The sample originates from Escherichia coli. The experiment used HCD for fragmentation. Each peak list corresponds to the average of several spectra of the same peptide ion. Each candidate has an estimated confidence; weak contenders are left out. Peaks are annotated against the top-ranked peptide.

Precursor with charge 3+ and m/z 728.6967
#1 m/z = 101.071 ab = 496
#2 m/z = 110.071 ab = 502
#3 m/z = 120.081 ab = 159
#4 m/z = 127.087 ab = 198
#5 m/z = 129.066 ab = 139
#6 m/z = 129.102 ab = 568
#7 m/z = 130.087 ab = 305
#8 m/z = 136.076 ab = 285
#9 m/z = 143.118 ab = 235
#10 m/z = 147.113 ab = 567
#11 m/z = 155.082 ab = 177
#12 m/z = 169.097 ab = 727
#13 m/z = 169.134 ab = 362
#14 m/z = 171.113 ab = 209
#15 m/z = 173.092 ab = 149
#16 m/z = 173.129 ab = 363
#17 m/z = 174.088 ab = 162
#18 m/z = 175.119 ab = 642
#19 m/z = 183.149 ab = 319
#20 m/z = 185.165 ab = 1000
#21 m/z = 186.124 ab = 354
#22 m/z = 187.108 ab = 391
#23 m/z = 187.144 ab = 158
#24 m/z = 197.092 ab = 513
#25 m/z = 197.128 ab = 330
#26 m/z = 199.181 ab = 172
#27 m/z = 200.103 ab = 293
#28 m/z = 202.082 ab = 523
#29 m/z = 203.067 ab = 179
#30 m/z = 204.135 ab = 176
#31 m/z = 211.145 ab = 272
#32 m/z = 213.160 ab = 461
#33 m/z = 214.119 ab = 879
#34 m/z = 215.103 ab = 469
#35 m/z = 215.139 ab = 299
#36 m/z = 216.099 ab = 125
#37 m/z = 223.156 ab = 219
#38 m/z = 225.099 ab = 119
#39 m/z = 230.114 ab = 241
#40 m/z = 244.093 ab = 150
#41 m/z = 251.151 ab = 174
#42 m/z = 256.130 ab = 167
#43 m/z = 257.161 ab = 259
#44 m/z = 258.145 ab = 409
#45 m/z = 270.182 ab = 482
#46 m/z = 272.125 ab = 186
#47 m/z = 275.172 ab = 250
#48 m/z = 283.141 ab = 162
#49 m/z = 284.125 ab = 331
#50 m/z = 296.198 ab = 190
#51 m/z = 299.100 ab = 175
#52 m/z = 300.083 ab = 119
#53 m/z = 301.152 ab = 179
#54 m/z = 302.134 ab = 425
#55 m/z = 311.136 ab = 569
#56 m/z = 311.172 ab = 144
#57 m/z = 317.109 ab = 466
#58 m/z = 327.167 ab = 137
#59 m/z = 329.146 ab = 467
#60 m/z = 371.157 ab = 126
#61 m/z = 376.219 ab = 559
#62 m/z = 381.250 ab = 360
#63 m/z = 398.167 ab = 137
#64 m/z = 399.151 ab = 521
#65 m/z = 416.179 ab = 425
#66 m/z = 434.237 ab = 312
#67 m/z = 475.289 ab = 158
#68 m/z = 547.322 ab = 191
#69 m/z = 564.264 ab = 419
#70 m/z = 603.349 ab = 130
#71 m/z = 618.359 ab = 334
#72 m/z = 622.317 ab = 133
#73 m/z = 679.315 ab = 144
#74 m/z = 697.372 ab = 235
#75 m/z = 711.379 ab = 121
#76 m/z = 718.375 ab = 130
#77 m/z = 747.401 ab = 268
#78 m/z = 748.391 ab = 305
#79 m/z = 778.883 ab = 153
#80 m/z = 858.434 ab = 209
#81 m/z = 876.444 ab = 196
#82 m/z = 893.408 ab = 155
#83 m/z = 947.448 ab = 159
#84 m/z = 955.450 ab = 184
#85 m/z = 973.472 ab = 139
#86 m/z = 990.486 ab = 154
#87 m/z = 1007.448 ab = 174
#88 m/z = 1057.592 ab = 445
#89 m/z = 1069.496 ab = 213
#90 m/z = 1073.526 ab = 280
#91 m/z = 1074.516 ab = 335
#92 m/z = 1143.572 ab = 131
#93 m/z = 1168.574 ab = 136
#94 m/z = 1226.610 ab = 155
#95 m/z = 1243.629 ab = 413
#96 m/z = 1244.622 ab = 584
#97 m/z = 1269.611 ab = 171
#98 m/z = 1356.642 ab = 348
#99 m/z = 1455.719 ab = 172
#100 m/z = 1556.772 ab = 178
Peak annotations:
147.113: y1
275.172: y2
376.219: y3
475.289: y4
603.349: y5
955.450: y8
1069.496: y9
1168.574: y10
1269.611: y11
1356.642: y12
1455.719: y13
1556.772: y14
778.883: y14++
214.119: b2
301.152: b3
416.179: b4
129.102: y1-H2O
130.087: y1-NH3
257.161: y2-H2O
258.145: y2-NH3
876.444: y16-NH3++
197.092: b2-NH3
283.141: b3-H2O
284.125: b3-NH3
398.167: b4-H2O
399.151: b4-NH3
711.379: b7-H2O
186.124: a2
299.100: internal NSD-H2O
302.134: internal SDV
317.109: internal NSD
101.071: immonium Q
Hits:
* VNSDVLTVSTVNSQDQVTQK plus a sodium ion in place of a proton (+21.982 Da), site not determined (99%)
Source protein: DNA-binding protein Fis (fis, P0A6R3)